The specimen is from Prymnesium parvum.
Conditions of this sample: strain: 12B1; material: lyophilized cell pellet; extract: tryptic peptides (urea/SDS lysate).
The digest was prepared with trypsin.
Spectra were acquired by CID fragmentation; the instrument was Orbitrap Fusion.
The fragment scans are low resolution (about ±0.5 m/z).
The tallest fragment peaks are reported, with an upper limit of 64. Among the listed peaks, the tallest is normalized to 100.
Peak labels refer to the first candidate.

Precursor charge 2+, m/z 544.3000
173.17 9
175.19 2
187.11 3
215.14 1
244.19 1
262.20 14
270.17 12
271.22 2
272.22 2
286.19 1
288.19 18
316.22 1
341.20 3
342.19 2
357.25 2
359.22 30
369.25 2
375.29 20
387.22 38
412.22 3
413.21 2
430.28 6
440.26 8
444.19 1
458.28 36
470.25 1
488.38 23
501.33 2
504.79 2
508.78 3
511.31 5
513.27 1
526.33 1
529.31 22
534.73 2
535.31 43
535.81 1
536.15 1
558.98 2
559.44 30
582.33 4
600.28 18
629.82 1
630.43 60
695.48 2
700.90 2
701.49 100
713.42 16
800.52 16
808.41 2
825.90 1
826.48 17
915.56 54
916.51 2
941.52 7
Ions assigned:
ion	m/z
y2 +DK	262.20
y3 +L	375.29
y4 +L	488.38
y5 +A	559.44
y6 +A	630.43
y7 +A	701.49
y8 +V	800.52
y9 +D	915.56
y10^2 +T	508.78
b2 +AT	173.17
b3 +D	288.19
b4 +V	387.22
b5 +A	458.28
b6 +A	529.31
b7 +A	600.28
b8 +L	713.42
b9 +L	826.48
b10 +D	941.52
y3-H2O	357.25
b3-H2O	270.17
b4-H2O	369.25
b5-H2O	440.26
b6-H2O	511.31
b7-H2O	582.33
b9-H2O	808.41
a4	359.22
a5	430.28
precursor-H2O^2	535.31
y9 iso1	916.51
Interpretation: ATDVAAALLDK
Certainty: 0.99
Explained intensity: 93%; Cleavages seen: 10 of 10; From protein: GS catalytic domain-containing protein (AB1Y20_014018, A0AB34II45); Position in protein: 520-530; Species: Prymnesium parvum; Neutral mass: 1086.585 Da